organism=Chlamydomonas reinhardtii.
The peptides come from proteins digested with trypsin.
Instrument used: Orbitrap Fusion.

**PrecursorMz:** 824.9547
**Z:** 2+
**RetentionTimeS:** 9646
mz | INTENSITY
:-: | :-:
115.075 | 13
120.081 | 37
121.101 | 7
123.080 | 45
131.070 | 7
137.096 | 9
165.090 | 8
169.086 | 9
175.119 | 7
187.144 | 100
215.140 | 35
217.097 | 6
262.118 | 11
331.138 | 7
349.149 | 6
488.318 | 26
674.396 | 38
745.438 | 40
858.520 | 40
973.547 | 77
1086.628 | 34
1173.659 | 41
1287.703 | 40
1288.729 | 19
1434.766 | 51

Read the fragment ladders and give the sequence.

The neutral mass of the precursor (m/z 824.9547, 2+) is 1647.895 Da.

The y ladder begins at 19.018 (water plus a proton) and is read from the C-terminus:
y1 175.119: +156.101 = R
y 488.318: +313.199 = a gap (residues unknown)
y 674.396: +186.078 = W
y 745.438: +71.042 = A
y 858.520: +113.082 = L/I
y 973.547: +115.027 = D
y 1086.628: +113.081 = L/I
y 1173.659: +87.031 = S
y 1287.703: +114.044 = N
y 1434.766: +147.063 = F
MH+ minus the last y ion: 214.14 = possibly L/I + T (order not shown)

From these steps alone: [gap 214.14]FNSLDLAW[gap 313.199]R. L is written for L/I.

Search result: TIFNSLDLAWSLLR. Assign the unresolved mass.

TI accounts for the 214.14 gap (calc. 214.132).
SLL accounts for the 313.199 gap (calc. 313.200).
The peptide's calculated mass is 1647.898 Da.

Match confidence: confident
Peaks accounted for:
120.081 → imm(F)
175.119 → y1
187.144 → a2
215.140 → b2
262.118 → internal-FN
331.138 → internal-FNS-H2O
349.149 → internal-FNS
488.318 → y4
674.396 → y5
745.438 → y6
858.520 → y7
973.547 → y8
1086.628 → y9
1173.659 → y10
1287.703 → y11
1434.766 → y12